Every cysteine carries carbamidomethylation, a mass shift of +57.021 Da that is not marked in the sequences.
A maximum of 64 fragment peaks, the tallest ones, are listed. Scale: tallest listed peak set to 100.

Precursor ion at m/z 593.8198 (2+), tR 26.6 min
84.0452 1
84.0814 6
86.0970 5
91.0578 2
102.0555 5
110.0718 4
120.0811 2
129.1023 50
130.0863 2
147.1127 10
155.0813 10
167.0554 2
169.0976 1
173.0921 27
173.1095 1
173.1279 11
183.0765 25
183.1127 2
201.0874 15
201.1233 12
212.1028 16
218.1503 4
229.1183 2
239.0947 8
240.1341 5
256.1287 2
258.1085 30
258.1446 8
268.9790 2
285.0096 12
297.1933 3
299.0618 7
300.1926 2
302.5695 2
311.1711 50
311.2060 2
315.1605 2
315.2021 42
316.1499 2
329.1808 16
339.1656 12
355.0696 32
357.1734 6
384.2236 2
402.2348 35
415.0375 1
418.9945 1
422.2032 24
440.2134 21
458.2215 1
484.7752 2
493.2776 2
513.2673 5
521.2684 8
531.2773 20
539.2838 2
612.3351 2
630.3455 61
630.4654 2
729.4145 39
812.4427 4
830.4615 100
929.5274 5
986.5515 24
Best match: EAGVTVVESPAK [99%]
PTMs: none
Monoisotopic mass: 1185.6241 Da
Bonds covered: 10 of 11
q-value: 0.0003
Measured neutral mass: 1185.625 Da
Order not shown by the fragments: E1-A2
Matched peaks: 147.1127 = y1; 218.1503 = y2; 315.2021 = y3; 402.2348 = y4; 531.2773 = y5; 630.3455 = y6; 729.4145 = y7; 830.4615 = y8; 929.5274 = y9; 986.5515 = y10; 201.0874 = b2; 258.1085 = b3; 357.1734 = b4; 458.2215 = b5; 129.1023 = y1-H2O; 130.0863 = y1-NH3; 201.1233 = y2-NH3; 297.1933 = y3-H2O; 384.2236 = y4-H2O; 513.2673 = y5-H2O; 612.3351 = y6-H2O; 484.7752 = y10-H2O²⁺; 183.0765 = b2-H2O; 339.1656 = b4-H2O; 440.2134 = b5-H2O; 539.2838 = b6-H2O; 102.0555 = a1; 173.0921 = a2; 329.1808 = a4; 169.0976 = internal-PA; 229.1183 = internal-VE; 240.1341 = internal-GVT-H2O; 256.1287 = internal-SPA; 258.1446 = internal-GVT; 300.1926 = internal-VTV; 316.1499 = internal-VES; 84.0452 = immonium E-H2O; 84.0814 = immonium K-NH3

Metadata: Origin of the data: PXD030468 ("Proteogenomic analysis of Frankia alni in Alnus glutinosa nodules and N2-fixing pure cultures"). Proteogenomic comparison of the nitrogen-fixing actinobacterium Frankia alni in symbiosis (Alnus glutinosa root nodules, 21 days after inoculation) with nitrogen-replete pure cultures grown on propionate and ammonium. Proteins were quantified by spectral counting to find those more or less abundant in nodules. Sample details: organism: Frankia alni; strain: ACN14a. Digestion: trypsin. Mass spectrometer: Q Exactive HF.